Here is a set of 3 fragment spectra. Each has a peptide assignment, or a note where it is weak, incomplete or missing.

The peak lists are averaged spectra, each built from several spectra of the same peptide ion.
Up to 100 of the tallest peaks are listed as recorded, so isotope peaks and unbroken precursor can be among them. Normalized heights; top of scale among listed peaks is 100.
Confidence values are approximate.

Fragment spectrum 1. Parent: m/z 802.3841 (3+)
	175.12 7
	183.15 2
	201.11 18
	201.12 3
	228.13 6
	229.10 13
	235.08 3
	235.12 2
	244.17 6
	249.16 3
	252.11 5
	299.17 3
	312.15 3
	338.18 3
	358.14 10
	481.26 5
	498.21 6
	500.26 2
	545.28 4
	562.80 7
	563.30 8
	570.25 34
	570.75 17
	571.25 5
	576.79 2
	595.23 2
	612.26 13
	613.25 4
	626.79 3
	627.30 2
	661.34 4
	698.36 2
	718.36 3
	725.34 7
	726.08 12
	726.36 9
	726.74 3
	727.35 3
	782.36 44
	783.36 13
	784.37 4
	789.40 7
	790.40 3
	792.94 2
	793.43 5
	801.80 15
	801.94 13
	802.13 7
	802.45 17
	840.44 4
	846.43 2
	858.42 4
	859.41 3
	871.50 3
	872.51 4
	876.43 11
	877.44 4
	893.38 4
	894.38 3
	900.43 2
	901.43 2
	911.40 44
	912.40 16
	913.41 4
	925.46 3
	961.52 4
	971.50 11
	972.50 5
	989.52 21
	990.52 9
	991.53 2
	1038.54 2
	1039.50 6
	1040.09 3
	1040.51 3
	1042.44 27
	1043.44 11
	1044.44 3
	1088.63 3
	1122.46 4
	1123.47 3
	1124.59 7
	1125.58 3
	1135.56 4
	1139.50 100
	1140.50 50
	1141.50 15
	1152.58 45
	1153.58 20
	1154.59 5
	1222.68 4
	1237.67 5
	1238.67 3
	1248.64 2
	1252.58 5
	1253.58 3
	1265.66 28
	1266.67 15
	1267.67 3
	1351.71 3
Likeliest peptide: LN[+0.9840]AQPHGASLYLPMEGLNC[+57.0215]YR [tentative]; or LNAQPHGASLYLPMEGLN[+0.9840]C[+57.0215]YR [doubtful]
These differ only in where the modification sits.
From protein: Aromatic-amino-acid aminotransferase (tyrB, P04693)
Organism: Escherichia coli
Fragment assignments under the best match: y9 1139.50 | y9 iso1 1140.50 | y7 911.40 | y6 782.36 | y9(2+) 570.25 | y8 1042.44 | internal PM-28 201.11 | y9(2+) iso1 570.75 | y7 iso1 912.40 | y9 iso2 1141.50 | internal PM 229.10 | y4 612.26 | y6 iso1 783.36 | y8 iso1 1043.44 | internal PME 358.14 | internal PHGASL 563.30 | y1 175.12 | y5 725.34 | internal LN 228.13 | y3 498.21 | y9(2+) iso2 571.25 | y10 1252.58 | y9-17 1122.46 | y7-18 893.38 | b11-18 1135.56 | y6 iso2 784.37 | y4 iso1 613.25 | y7 iso2 913.41 | y2 338.18 | y8 iso2 1044.44 | y7-18 iso1 894.38 | y10(2+) 626.79 | y10 iso1 1253.58 | y9-17 iso1 1123.47 | a2 201.12 | y4-17 595.23 | y10(2+) iso1 627.30 | internal PH 235.12 | b12-18 1248.64

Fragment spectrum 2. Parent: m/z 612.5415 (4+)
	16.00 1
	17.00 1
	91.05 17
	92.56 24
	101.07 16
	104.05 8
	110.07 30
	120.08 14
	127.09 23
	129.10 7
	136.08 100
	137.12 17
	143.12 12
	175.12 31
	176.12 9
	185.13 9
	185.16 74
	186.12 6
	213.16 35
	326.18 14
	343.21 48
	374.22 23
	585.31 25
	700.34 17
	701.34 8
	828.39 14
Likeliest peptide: LVAMGGIGHTSCLYTDQDNQPAR [fairly confident]
Calculated mass: 2446.1369 Da
From protein: Bifunctional aldehyde-alcohol dehydrogenase AdhE (adhE, P0A9Q7)
Organism: Escherichia coli
Fragment assignments: imm Y 136.08 | a2 185.16 | y3 343.21 | b2 213.16 | y1 175.12 | imm H 110.07 | y5 585.31 | y6 700.34 | imm Q 101.07 | y3-17 326.18 | y7 828.39 | y1 iso1 176.12 | imm M 104.05 | y6 iso1 701.34

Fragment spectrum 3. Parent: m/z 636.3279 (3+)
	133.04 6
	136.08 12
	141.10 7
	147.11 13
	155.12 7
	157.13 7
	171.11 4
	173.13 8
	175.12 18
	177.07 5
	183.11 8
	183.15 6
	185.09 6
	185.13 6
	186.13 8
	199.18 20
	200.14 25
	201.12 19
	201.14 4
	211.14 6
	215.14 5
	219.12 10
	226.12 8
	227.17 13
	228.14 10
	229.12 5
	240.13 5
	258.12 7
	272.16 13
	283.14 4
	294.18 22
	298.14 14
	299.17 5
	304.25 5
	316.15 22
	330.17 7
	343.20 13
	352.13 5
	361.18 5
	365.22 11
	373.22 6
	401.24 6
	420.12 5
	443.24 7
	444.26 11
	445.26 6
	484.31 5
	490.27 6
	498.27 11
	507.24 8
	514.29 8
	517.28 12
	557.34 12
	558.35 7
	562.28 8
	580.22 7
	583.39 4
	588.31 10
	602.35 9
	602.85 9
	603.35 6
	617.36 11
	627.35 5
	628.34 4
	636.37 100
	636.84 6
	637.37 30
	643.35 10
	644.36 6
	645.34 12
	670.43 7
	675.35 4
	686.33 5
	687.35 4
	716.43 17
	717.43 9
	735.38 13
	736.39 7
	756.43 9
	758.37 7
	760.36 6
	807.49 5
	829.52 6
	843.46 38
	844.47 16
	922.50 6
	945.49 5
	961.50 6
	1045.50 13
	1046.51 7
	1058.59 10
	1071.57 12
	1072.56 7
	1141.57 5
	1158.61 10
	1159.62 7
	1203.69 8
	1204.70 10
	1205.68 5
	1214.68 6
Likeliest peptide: M[+15.9949]GFNNLGVDNLVENVKK [fairly confident]
Calculated mass: 1905.9618 Da
From protein: Dihydroorotate dehydrogenase (quinone) (pyrD, P0A7E1)
Organism: Escherichia coli
Fragment assignments: y15-17(2+) 843.46 | y6 716.43 | y1 147.11 | y5 617.36 | y9 1058.59 | y6 iso1 717.43 | b5 580.22 | y11 1214.68 | y7 829.52 | b3 352.13 | a2 177.07 | b7-64 686.33

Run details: The sample was sourced from Escherichia coli. The spectra were recorded with HCD fragmentation.